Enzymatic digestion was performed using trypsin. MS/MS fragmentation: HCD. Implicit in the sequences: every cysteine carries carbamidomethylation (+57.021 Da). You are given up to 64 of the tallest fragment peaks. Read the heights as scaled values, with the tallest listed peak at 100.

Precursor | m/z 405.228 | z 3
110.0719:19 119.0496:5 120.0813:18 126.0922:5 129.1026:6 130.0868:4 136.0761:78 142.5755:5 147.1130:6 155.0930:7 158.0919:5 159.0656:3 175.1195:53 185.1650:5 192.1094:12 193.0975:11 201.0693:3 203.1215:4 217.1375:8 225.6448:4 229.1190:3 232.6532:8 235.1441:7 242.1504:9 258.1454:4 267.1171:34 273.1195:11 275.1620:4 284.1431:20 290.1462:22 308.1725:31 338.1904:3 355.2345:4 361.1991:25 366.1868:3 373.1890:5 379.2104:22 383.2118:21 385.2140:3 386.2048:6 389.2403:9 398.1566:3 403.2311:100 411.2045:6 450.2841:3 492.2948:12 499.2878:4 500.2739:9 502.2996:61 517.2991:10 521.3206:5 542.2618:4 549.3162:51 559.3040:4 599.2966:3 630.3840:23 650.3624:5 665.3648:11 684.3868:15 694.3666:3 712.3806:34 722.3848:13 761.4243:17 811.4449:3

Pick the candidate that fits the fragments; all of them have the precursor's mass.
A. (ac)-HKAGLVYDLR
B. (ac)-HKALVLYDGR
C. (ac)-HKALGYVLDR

Option C.

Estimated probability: 98%
Marked peaks:
175.1195,y1
290.1462,y2
403.2311,y3
502.2996,y4
665.3648,y5
722.3848,y6
308.1725,b2
379.2104,b3
492.2948,b4
549.3162,b5
275.1620,b5²⁺
712.3806,b6
811.4449,b7
158.0919,y1-NH3
273.1195,y2-NH3
386.2048,y3-NH3
361.1991,b3-H2O
694.3666,b6-H2O
521.3206,a5
684.3868,a6
229.1190,internal LD
242.1504,internal ALG
110.0719,immonium H
136.0761,immonium Y